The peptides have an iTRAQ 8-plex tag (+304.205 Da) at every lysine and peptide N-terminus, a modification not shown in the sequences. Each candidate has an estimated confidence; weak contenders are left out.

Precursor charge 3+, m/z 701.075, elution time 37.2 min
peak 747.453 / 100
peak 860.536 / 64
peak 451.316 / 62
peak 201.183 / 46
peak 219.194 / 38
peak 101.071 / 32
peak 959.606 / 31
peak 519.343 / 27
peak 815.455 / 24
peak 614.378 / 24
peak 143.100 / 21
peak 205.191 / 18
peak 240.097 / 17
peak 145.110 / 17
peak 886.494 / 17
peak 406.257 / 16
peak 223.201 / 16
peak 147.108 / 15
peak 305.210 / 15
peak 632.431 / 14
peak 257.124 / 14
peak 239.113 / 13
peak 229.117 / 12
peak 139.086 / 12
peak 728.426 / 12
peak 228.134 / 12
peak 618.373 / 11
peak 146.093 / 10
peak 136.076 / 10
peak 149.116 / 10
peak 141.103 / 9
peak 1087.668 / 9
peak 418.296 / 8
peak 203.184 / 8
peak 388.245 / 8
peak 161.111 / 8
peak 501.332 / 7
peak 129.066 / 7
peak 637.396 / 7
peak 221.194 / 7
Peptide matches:
* TILDLVQQASNYK	near certain, 99%
Theoretical neutral mass: 2100.2040 Da
Matched intensity: 62%
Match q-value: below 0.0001
Organism: Acanthochromis polyacanthus
Observed mass: 2100.203 Da
Labelled peaks:
y1 451.316
y2 614.378
y3 728.426
y4 815.455
y5 886.494
b1 406.257
b2 519.343
b3 632.431
b4 747.453
b5 860.536
b6 959.606
b7 1087.668
b2-H2O 501.332
internal-VQ 228.134
internal-LD 229.117
internal-QQ 257.124
Q immonium 101.071
Y immonium 136.076
intact tag 305.210

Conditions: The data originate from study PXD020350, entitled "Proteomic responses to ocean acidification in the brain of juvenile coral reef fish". Source organism: Acanthochromis polyacanthus. Sample details: material: whole brain; time: juvenile, 5 weeks old; extract: protein, tryptic peptides, SCX fractionated; mixed channels: control and elevated CO2 (short-term, long-term, inter-generational) for sensitive and tolerant parental phenotypes. For digestion, trypsin was used. Acquisition instrument: Q Exactive HF.